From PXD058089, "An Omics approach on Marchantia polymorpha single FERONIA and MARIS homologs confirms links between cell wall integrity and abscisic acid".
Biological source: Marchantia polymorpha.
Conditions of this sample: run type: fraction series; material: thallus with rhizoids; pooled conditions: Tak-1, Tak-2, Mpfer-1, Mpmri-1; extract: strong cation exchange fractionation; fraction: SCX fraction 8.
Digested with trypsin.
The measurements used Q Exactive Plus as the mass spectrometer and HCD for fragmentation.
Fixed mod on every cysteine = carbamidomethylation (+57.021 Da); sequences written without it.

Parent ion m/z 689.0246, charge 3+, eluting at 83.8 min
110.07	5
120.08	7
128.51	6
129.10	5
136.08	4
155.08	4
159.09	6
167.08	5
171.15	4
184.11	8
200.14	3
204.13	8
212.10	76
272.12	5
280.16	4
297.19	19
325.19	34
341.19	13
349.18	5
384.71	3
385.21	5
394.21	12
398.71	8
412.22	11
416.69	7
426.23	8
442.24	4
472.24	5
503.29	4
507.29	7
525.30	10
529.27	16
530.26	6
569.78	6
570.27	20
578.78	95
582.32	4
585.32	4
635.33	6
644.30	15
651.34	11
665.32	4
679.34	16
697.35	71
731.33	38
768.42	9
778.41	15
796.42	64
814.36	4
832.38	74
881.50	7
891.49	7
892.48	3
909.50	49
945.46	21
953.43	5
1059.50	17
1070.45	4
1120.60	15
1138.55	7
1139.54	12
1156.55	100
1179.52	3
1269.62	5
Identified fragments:
y(2): 204.13
y(3): 341.19
y(4): 442.24
y(5): 529.27
y(6): 644.30
y(7): 731.33
y(8): 832.38
y(8)^2: 416.69
y(9): 945.46
y(10): 1059.50
y(11): 1156.55
y(11)^2: 578.78
y(12)^2: 635.33
b(2): 155.08
b(3): 212.10
b(4): 325.19
b(5): 412.22
b(6): 525.30
b(7): 582.32
b(8): 697.35
b(9): 796.42
b(10): 909.50
b(12): 1120.60
y(1)-18: 129.10
y(8)-18: 814.36
y(11)-18: 1138.55
y(11)-17: 1139.54
y(11)-18^2: 569.78
y(11)-17^2: 570.27
b(5)-18: 394.21
b(6)-18: 507.29
b(8)-18: 679.34
b(9)-18: 778.41
b(10)-18: 891.49
a(3): 184.11
a(4): 297.19
a(9): 768.42
a(10): 881.50
int GDV: 272.12
int LGDV: 385.21
int PNIT: 426.23
immonium H: 110.07
Possible identities: {"PGGLSLGDVIPNITSDSTHGK": "99%"}
Chemical formula: C88H145N25O32 | Calculated mass: 2064.0487 Da | Explained intensity: 89% | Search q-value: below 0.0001 | Organism: Marchantia polymorpha | Observed mass: 2064.052 Da | Order not shown by the fragments: P1-G2, G20-K21